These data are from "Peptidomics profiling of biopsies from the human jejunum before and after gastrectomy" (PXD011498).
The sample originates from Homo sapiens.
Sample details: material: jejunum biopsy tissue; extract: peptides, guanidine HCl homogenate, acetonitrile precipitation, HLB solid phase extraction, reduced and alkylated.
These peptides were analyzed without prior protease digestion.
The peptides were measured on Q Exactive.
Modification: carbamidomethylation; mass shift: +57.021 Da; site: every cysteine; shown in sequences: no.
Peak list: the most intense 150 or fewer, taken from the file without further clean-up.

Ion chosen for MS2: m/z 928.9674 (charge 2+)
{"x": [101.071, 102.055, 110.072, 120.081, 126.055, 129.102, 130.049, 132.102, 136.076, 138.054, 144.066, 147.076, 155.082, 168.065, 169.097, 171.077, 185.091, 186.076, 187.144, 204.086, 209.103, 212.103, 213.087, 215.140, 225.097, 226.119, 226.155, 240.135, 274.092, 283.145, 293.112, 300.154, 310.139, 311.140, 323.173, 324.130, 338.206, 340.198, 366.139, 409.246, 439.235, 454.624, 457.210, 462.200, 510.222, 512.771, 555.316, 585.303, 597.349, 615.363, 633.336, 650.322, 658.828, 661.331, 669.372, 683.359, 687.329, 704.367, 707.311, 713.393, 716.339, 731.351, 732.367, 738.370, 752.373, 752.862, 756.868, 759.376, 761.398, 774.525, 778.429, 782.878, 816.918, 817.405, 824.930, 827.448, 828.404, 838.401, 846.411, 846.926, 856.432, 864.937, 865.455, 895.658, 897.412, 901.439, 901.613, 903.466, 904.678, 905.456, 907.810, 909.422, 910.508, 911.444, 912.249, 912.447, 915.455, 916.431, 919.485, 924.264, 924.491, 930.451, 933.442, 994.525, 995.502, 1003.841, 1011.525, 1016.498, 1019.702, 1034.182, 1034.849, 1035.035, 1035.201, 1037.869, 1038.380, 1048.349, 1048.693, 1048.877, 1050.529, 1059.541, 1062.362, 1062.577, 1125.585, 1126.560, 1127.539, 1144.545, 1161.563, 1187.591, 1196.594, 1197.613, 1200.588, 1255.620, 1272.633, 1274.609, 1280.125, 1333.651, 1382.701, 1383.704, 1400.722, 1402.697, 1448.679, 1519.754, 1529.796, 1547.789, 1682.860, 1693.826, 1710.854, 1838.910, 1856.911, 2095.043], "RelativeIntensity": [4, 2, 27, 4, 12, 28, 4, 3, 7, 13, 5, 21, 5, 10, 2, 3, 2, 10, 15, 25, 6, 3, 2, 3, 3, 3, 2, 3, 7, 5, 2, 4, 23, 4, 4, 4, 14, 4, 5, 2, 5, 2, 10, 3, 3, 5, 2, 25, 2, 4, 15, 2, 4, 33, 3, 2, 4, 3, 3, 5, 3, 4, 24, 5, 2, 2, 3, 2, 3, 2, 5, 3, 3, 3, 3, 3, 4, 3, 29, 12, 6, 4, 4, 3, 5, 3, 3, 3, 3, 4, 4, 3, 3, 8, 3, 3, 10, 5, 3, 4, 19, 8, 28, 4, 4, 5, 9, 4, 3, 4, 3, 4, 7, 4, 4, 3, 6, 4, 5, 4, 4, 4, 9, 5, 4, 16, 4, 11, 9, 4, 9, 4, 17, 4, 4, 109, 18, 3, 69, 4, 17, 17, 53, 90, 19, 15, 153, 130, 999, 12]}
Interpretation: [Gln->pyro-Glu]-QLLADHANSPNKKFYQ
Estimated confidence: 0.99
Formula: C84H125N23O25
Precursor mass error: -0.8 ppm
Explained intensity: 37%
Backbone bonds with an ion: 14 of 15
Protein match: Trifunctional enzyme subunit alpha, mitochondrial (HADHA, P40939)
Taxon: Homo sapiens
Neutral mass: 1855.920 Da
Residues whose order the peaks leave open: Q1-L2
Ion assignments: 101.07 [immonium Q] | 110.07 [immonium H] | 120.08 [immonium F] | 130.05 [y1-NH3] | 136.08 [immonium Y] | 147.08 [y1] | 293.11 [y2-NH3] | 300.15 [internal LAD] | 310.14 [y2] | 311.14 [y2 isotope] | 324.13 [internal ADH] | 338.21 [b3] | 340.20 [internal PNK] | 409.25 [b4] | 439.24 [internal KFY] | 457.21 [y3] | 585.30 [y4] | 615.36 [internal PNKKF] | 633.34 [a6] | 658.83 [y11-NH3++] | 661.33 [b6] | 704.37 [a7] | 713.39 [y5] | 716.34 [y12-NH3++] | 732.37 [b7] | 816.92 [y14++] | 827.45 [y6] | 828.40 [b8-H2O] | 846.41 [b8] | 846.93 [b15-H2O++] | 864.94 [y15-NH3++] | 924.49 [y7] | 933.44 [b9] | 1011.53 [y8] | 1144.55 [b11] | 1196.59 [y10] | 1255.62 [b12-NH3] | 1272.63 [b12] | 1333.65 [y11] | 1382.70 [b13-H2O] | 1383.70 [b13-H2O isotope] | 1400.72 [b13] | 1448.68 [y12] | 1529.80 [b14-H2O] | 1547.79 [b14] | 1682.86 [a15] | 1693.83 [b15-NH3] | 1710.85 [b15]